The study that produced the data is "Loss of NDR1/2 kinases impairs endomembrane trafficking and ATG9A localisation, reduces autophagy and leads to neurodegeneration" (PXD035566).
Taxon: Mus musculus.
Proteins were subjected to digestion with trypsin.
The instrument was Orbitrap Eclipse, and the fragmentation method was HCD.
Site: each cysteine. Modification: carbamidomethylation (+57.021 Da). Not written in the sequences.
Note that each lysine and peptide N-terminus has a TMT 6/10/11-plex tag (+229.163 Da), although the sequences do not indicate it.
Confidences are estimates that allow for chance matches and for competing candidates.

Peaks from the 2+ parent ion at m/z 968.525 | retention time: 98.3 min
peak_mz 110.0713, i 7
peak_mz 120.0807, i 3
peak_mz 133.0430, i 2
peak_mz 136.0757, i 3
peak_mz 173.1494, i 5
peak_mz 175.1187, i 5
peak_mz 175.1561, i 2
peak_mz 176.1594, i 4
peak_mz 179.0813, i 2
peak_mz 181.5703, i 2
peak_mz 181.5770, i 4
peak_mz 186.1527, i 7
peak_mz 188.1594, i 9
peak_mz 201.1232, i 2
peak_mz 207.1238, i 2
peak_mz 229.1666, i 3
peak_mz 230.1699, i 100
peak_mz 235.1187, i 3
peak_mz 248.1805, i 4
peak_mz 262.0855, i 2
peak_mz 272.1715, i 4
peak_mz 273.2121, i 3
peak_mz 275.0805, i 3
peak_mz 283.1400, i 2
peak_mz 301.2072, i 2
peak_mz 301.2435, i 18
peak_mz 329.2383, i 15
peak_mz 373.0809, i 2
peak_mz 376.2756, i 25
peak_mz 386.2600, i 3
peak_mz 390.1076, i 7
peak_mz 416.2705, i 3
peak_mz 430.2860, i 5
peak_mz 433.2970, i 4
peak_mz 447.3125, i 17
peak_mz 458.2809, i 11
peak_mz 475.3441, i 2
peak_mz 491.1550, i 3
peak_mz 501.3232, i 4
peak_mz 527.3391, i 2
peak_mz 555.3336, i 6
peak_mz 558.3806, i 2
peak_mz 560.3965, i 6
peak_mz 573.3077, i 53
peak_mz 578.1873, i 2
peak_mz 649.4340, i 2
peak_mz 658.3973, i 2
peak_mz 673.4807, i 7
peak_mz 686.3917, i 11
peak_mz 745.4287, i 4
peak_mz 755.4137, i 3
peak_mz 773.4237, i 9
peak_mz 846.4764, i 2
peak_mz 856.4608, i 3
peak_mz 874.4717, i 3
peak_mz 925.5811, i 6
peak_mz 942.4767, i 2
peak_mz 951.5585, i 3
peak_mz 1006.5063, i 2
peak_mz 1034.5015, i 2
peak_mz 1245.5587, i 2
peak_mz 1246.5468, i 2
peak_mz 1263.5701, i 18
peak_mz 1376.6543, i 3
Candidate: VEDLSTCNDLIAK
Match probability: 99%
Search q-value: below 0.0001 | Organism: Mus musculus | Observed mass: 1935.035 Da | Residues whose order the peaks leave open: N8-D9
Peaks accounted for:
133.0430,imm. C(cam)
201.1232,internal-LS
230.1699,intact tag
262.0855,internal-TC
275.0805,internal-CN
301.2435,a1
329.2383,b1
376.2756,y1
390.1076,internal-CND
430.2860,a2
447.3125,y2
458.2809,b2
491.1550,internal-TCND
560.3965,y3
573.3077,b3
658.3973,a4
673.4807,y4
686.3917,b4
745.4287,a5
755.4137,b5-H2O
773.4237,b5
846.4764,a6
856.4608,b6-H2O
874.4717,b6
1006.5063,a7
1034.5015,b7
1245.5587,b9-H2O
1246.5468,b9-NH3
1263.5701,b9
1376.6543,b10